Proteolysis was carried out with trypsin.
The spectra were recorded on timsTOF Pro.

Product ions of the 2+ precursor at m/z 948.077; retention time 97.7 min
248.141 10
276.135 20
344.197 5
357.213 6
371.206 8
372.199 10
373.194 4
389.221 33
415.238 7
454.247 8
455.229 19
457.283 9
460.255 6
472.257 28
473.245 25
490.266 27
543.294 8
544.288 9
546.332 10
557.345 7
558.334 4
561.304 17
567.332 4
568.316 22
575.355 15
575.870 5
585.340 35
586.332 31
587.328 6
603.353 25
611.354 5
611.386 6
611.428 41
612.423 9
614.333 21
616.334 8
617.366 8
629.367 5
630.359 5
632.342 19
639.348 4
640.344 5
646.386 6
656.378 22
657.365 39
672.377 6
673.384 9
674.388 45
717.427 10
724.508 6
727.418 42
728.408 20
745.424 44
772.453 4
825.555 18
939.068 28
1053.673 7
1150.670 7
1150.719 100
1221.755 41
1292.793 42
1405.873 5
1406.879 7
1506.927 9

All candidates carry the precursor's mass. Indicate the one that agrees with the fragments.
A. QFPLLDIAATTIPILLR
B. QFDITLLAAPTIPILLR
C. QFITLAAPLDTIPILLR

C
Totals of matched b and y ions: 5 for A, 4 for B and 17 for C.

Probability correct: 99%
Matched peaks: 248.141: a2+, 276.135: b2+, 357.213: int TLAA, 371.206: b3-H2O+, 389.221: b3+, 472.257: b4-H2O+, 473.245: b4-NH3+, 490.266: b4+, 575.355: a5+, 575.870: y10++, 585.340: b5-H2O+, 603.353: b5+, 611.386: y11++, 611.428: y5+, 656.378: b6-H2O+, 657.365: b6-NH3+, 674.388: b6+, 717.427: a7+, 724.508: y6+, 727.418: b7-H2O+, 745.424: b7+, 825.555: y7+, 939.068: parent-H2O++, 1053.673: y9+, 1150.719: y10+, 1221.755: y11+, 1292.793: y12+, 1405.873: y13+, 1406.879: y13+ M+1, 1506.927: y14+